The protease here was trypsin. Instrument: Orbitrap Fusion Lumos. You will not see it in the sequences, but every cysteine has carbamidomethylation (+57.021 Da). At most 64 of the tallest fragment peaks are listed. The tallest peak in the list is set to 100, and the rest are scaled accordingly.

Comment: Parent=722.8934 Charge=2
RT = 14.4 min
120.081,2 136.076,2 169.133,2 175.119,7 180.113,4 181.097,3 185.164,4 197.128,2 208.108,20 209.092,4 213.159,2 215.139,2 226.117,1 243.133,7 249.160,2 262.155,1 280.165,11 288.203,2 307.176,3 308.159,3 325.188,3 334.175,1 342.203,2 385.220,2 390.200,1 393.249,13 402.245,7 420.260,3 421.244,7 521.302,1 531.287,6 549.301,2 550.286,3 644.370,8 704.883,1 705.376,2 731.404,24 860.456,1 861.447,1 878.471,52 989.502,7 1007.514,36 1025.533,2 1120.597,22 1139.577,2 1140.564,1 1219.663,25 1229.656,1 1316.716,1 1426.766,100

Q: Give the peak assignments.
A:
| m/z | ion |
|---|---|
| 878.471 | y7 |
| 1007.514 | y8 |
| 1219.663 | y10 |
| 731.404 | y6 |
| 1120.597 | y9 |
| 208.108 | b2-H2O |
| 644.370 | y5 |
| 989.502 | y8-H2O |
| 421.244 | b4-NH3 |
| 243.133 | LE internal |
| 402.245 | y3 |
| 175.119 | y1 |
| 531.287 | y4 |
| 185.164 | VL-CO internal |
| 209.092 | b2-NH3 |
| 307.176 | b3-H2O |
| 308.159 | b3-NH3 |
| 550.286 | b5-NH3 |
| 325.188 | b3 |
| 420.260 | b4-H2O |
| 213.159 | VL internal |
| 1025.533 | b9-H2O |
| 549.301 | b5-H2O |
| 1139.577 | b10-H2O |
| 169.133 | PV-CO internal |
| 215.139 | LE-CO internal |
| 342.203 | VLE internal |
| 120.081 | imm(F) |
| 197.128 | PV internal |
| 385.220 | y3-NH3 |
| 288.203 | y2 |
| 1140.564 | b10-NH3 |
| 1316.716 | y11 |
| 861.447 | y7-NH3 |
| 390.200 | LEF internal |
| 226.117 | b2 |
| 860.456 | y7-H2O |

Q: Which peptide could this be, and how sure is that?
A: QPVLEFSLENLR
Confidence: high, 99%

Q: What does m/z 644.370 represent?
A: m/z 644.370: y5, the last 5 residues (LENLR), charge 1+.

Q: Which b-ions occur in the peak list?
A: b2 and b3.

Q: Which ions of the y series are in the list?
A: y1, y2, y3, y4, y5, y6, y7, y8, y9, y10 and y11.